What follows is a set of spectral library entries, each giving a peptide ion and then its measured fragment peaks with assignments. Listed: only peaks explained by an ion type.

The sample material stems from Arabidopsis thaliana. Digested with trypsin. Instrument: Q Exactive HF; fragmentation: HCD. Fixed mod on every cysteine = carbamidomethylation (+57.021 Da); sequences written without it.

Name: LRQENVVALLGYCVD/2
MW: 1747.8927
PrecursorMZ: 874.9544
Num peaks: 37
133.043 61 Imm-C(cam)
134.044 8 y1
136.076 71 Imm-Y
185.128 8 internal AL
193.096 11 internal GY-CO
221.092 12 internal GY
232.111 75 internal CV-CO
253.165 8 b2-NH3
260.106 51 internal CV
284.196 10 internal VAL
324.101 33 internal YC
334.176 8 internal LGY
375.132 11 y3-H2O
381.121 59 internal GYC
393.143 36 y3
420.238 12 b7 2+
447.247 11 b8-NH3 2+
455.758 40 b8 2+
494.207 9 internal LGYC
512.302 22 b9 2+
527.291 9 b4
597.352 8 b11 2+
641.333 12 b5
712.406 22 a6
726.307 7 y6
740.404 27 b6
811.472 23 a7
839.472 44 b7
882.510 15 a8
910.510 92 b8
995.599 39 a9
1023.594 100 b9
1108.685 38 a10
1136.678 59 b10
1193.691 51 b11
1328.772 25 a12
1356.774 21 b12
Conf.: 0.99